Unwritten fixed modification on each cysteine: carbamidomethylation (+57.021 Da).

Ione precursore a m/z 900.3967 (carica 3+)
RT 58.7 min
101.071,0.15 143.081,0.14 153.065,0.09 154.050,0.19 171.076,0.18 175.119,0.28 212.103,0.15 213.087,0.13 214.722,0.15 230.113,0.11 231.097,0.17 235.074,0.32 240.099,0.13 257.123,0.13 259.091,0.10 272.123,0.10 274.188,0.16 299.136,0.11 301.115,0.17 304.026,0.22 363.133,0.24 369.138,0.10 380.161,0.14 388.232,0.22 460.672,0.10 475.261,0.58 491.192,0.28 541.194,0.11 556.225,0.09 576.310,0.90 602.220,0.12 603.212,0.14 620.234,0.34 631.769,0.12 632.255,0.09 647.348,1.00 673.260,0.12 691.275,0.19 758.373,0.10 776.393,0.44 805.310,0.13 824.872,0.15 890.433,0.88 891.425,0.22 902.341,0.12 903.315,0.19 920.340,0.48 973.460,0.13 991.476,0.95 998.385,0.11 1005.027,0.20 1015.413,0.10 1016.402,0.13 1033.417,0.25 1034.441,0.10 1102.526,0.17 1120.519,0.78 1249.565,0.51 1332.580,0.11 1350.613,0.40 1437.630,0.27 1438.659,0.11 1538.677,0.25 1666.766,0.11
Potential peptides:
1) SM(+15.99)QQEANDIQTSTEETNEATSNVR	firm
Modifications: oxidation on M2 | Formula: C104H171N33O49S | Matched intensity: 83% | Backbone bonds with an ion: 22 of 23 | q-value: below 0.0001 | Taxon: Helicobacter cinaedi
Annotated peaks:
101.071 imm(Q)
171.076 b2-CH4SO
175.119 y1
212.103 int. QT-H2O
213.087 int. TE-H2O
230.113 int. QT
231.097 int. TE
235.074 b2
257.123 int. QQ
259.091 int. EE
274.188 y2
299.136 b3-CH4SO
301.115 int. AND
363.133 b3
388.232 y3
475.261 y4
491.192 b4
576.310 y5
602.220 b5-H2O
603.212 b5-NH3
620.234 b5
647.348 y6
673.260 b6-H2O
691.275 b6
758.373 y7-H2O
776.393 y7
805.310 b7
824.872 y15-H2O^2+
890.433 y8
902.341 b8-H2O
903.315 b8-NH3
920.340 b8
973.460 y9-H2O
991.476 y9
1015.413 b9-H2O
1016.402 b9-NH3
1033.417 b9
1102.526 y10-H2O
1120.519 y10
1249.565 y11
1350.613 y12
1437.630 y13
1538.677 y14
1666.766 y15

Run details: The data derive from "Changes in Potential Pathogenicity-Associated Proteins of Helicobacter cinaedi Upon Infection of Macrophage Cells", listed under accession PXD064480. The sample under study is from Helicobacter cinaedi CCUG 18818 = ATCC BAA-847. Experimental condition: strain: ATCC BAA-847. The peptides come from proteins digested with trypsin. The mass spectrometer was Q Exactive HF.